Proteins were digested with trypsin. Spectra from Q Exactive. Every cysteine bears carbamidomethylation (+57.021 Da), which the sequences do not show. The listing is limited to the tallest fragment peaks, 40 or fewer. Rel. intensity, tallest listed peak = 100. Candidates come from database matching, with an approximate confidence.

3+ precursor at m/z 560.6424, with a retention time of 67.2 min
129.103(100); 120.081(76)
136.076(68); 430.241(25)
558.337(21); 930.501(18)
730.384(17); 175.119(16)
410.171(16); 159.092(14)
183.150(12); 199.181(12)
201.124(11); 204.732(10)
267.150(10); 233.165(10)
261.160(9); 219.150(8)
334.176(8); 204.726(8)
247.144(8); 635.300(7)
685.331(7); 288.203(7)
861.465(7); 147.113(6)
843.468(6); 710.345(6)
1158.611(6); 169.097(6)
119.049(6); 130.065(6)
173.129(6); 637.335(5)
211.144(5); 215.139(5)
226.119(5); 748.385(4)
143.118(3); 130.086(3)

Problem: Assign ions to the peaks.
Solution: 175.12 y1, 430.24 y4, 558.34 y5, 730.38 y7, 843.47 y8, 930.50 y9, 1158.61 y11, 637.34 b5, 211.14 b2-NH3, 410.17 FFD internal, 120.08 Imm-F

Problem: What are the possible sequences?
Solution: KVFFDISIGDKPTGR
Confidence: secure

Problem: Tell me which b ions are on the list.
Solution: b5.

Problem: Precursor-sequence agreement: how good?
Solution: Theoretical m/z 560.6420; mass error +0.7 ppm.